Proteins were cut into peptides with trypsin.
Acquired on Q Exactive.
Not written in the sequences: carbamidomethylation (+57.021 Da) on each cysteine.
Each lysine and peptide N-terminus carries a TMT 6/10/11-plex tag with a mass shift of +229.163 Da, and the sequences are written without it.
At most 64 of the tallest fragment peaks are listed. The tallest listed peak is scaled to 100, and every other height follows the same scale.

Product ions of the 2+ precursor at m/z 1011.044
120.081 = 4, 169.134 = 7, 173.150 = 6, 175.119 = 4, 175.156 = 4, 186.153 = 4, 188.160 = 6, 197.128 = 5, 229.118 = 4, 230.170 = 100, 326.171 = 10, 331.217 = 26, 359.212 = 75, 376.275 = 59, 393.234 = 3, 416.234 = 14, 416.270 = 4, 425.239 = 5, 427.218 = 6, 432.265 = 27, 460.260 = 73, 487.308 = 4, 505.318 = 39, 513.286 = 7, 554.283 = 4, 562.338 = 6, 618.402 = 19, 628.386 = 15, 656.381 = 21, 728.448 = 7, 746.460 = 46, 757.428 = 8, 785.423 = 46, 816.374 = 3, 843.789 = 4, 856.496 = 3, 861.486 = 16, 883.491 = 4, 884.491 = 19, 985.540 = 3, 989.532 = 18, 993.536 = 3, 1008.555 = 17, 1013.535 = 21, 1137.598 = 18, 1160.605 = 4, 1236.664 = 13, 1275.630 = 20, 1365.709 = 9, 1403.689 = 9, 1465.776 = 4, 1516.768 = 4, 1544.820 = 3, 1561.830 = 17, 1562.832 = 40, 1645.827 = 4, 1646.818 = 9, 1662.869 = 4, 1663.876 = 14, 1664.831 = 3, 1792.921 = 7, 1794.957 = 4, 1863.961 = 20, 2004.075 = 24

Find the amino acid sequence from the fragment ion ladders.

The precursor has m/z 1011.044 and charge 2+, which gives a neutral mass of 2020.073 Da.

y series, C-terminal residue first, counted from water plus a proton (19.018):
y1 376.275: +357.257 = K(+229.16)
y2 505.318: +129.043 = E
y3 618.402: +113.084 = L/I
y4 746.460: +128.058 = Q
y5 861.486: +115.026 = D
y6 1008.555: +147.069 = F
y7 1137.598: +129.043 = E
y8 1236.664: +99.066 = V
y9 1365.709: +129.045 = E
y11 1561.830: +196.121 = a gap (could be P + V, in either order)
y12 1662.869: +101.039 = T
From the final y ion to the whole peptide (MH+): 358.21 = E with the terminal +229.16

Stepping through the b ions from the N-terminus, beginning from a proton (1.007):
b1 359.212: +358.205 = E with the terminal +229.16
b2 460.260: +101.048 = T
b4 656.381: +196.121 = a gap (could be P + V, in either order)
b5 785.423: +129.042 = E
b6 884.491: +99.068 = V
b7 1013.535: +129.044 = E
b8 1160.605: +147.070 = F
b9 1275.630: +115.025 = D
b10 1403.689: +128.059 = Q
b11 1516.768: +113.079 = L/I
b12 1645.827: +129.059 = E
Remainder from the last b ion to MH+ minus water: 357.24 = K(+229.16)

From these steps alone: ET<196.121>EVEFDQLEK. I and L are not distinguished.

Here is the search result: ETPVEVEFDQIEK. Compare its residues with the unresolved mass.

Gap 196.121 -> PV (196.121)
Peptide mass: 2020.077 Da (calculated).

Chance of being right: 0.99
What each peak is:
376.275  y_1
505.318  y_2
618.402  y_3
746.460  y_4
861.486  y_5
1008.555  y_6
1137.598  y_7
1236.664  y_8
1365.709  y_9
1561.830  y_11
1662.869  y_12
359.212  b_1
460.260  b_2
656.381  b_4
785.423  b_5
884.491  b_6
1013.535  b_7
1160.605  b_8
1275.630  b_9
1403.689  b_10
1516.768  b_11
1645.827  b_12
487.308  y_2-H2O
728.448  y_4-H2O
331.217  a_1
432.265  a_2
628.386  a_4
757.428  a_5
856.496  a_6
985.540  a_7
169.134  int PV-CO
197.128  int PV
229.118  int VE
326.171  int PVE
425.239  int PVEV
427.218  int TPVE
554.283  int PVEVE
120.081  immonium F
230.170  intact tag